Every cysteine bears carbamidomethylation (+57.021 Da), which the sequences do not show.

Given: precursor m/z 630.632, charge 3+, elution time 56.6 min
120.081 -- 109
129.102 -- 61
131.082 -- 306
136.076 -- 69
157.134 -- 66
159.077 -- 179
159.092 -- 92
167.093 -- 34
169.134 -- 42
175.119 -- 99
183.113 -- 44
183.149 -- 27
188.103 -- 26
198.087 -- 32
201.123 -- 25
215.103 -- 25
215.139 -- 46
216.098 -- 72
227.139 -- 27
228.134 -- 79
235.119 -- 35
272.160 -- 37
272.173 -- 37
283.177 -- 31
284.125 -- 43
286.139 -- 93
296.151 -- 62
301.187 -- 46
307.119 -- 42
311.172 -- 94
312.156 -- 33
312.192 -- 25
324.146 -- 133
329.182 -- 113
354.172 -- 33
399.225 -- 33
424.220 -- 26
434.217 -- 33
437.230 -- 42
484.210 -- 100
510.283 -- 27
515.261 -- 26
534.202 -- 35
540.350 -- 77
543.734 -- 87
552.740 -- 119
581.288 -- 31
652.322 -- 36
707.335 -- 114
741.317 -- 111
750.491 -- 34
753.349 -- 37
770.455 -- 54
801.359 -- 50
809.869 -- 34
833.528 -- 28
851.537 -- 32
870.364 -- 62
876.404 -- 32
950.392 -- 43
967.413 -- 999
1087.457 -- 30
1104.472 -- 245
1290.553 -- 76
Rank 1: SALNTLWHPECFVCR [0.99]
Mods: only the fixed ones; Formula: C83H124N24O23S2; Intensity explained: 73%; Protein match: Paxillin (PXN, P49023); Residues: 489-503; Order not fixed by the main ion series: S1-A2, N4-L6, V13-C14
Explained peaks: {"y1": 175.12, "y3": 434.22, "y4": 581.29, "y5": 741.32, "y6": 870.36, "y7": 967.41, "y7²⁺": 484.21, "y8": 1104.47, "y8²⁺": 552.74, "y9": 1290.55, "y12²⁺": 809.87, "b2": 159.08, "b3": 272.16, "y7-NH3": 950.39, "y8-H2O²⁺": 543.73, "y12-NH3²⁺": 801.36, "a2": 131.08, "int. NT-CO": 188.10, "int. NT-H2O": 198.09, "int. TL": 215.14, "int. NT": 216.10, "int. LN": 228.13, "int. HP": 235.12, "int. WH-CO": 296.15, "int. LNT-H2O": 311.17, "int. WH": 324.15, "int. LNT": 329.18, "int. LWH": 437.23, "int. NTLW": 515.26, "int. PECF": 534.20, "immonium F": 120.08, "immonium W": 159.09}

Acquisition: Sample: Homo sapiens. Sample details: clinical group: histologically normal; time: adult; material: monocytes; extract: basic reversed-phase peptide fractionation; method: basic reversed-phase fractionation, LTQ Orbitrap Elite; fraction: 04. MS2 fragmentation method: HCD.